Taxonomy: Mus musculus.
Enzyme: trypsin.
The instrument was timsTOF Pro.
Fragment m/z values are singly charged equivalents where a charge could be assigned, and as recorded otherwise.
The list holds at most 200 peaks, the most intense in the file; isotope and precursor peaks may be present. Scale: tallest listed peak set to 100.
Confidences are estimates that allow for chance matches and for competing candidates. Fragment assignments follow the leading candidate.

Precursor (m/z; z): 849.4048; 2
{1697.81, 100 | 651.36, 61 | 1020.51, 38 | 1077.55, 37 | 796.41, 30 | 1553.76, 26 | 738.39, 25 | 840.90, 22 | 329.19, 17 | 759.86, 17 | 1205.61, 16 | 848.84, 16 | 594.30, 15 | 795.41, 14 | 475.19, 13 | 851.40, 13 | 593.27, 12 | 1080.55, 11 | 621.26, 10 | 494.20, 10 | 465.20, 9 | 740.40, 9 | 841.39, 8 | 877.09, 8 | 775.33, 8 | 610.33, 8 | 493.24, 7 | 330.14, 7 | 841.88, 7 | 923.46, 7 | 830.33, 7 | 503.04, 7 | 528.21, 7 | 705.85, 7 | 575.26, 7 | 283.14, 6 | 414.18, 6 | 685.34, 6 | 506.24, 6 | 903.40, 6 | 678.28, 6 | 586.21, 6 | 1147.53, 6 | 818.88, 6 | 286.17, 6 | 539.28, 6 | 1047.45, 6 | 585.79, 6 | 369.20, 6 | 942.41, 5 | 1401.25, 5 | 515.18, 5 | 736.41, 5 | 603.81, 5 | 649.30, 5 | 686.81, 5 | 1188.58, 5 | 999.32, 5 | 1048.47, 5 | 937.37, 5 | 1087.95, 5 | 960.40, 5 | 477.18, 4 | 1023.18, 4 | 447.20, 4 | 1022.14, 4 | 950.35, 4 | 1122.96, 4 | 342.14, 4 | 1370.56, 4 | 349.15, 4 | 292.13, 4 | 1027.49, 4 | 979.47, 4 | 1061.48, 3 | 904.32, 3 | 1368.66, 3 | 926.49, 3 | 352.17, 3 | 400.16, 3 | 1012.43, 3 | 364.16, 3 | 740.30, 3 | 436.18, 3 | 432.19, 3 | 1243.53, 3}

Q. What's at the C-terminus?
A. Arginine, i.e. R.

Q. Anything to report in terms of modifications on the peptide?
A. None to report.

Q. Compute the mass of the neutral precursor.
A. 1696.795 Da [(m/z − 1.00728) × 2].

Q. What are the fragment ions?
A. 329.19 y3 +GPR | 651.36 y7 | 738.39 y8 +S | 795.41 y9 +G | 923.46 y10 +Q | 1020.51 y11 +P | 1077.55 y12 +G | 539.28 y12(2+) | 1205.61 y13 +Q | 1368.66 y14 +Y | 1553.76 y16 +QG | 330.14 b4 | 621.26 b6 +YQ | 678.28 b7 +G | 775.33 b8 +P | 903.40 b9 +Q | 960.40 b10 +G | 1047.45 b11 +S | 1188.58 y13-NH3 | 594.30 y13-H2O(2+) | 475.19 b5-H2O | 942.41 b10-H2O | 593.27 a6 | 840.90 precursor-NH3(2+) | 1697.81 precursor | 283.14 internal QGP | 349.15 internal QGY | 436.18 internal SQGY

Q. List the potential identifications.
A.
1. GSQGYQGPQGSPGPAGPR (99%)

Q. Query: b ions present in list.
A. b4, b6, b7, b8, b9, b10 and b11.

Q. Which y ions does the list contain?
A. y3, y7, y8, y9, y10, y11, y12, y13, y14 and y16.

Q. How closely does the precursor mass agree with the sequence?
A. Calculated m/z 849.4031 implies an error of +1.9 ppm.

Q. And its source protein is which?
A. Collagen alpha-5(VI) chain (Col6a5, A6H584), residues 1632 to 1649.